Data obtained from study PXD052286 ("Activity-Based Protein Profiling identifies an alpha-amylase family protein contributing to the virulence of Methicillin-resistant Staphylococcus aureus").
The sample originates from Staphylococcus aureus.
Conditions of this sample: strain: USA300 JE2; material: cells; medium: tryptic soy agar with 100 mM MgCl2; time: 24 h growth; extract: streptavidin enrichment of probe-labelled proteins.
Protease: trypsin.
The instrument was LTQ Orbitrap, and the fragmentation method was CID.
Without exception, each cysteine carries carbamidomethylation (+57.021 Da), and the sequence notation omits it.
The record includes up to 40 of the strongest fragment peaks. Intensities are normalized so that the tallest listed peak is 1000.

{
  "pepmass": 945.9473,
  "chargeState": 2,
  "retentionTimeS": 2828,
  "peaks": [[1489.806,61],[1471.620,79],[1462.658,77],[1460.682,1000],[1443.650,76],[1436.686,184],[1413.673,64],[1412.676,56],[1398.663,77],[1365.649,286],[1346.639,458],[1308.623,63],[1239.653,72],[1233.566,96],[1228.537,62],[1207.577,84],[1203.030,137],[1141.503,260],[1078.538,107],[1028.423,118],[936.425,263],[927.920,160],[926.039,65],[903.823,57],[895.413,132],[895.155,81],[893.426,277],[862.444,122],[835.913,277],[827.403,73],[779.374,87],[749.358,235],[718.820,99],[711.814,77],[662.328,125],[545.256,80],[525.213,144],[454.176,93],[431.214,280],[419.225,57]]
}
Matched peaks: 431.214 (y4) | 545.256 (y5) | 779.374 (b13^2) | 827.403 (b14-17^2) | 835.913 (b14^2) | 893.426 (b15^2) | 1346.639 (b11) | 1443.650 (b12-17) | 1460.682 (b12) | 1462.658 (y12)
Proposed peptides:
* DISIDNYHQFLNPIDS [90%]
Precursor neutral mass: 1889.880 Da
Order taken from the database: D1-I4, D5-L11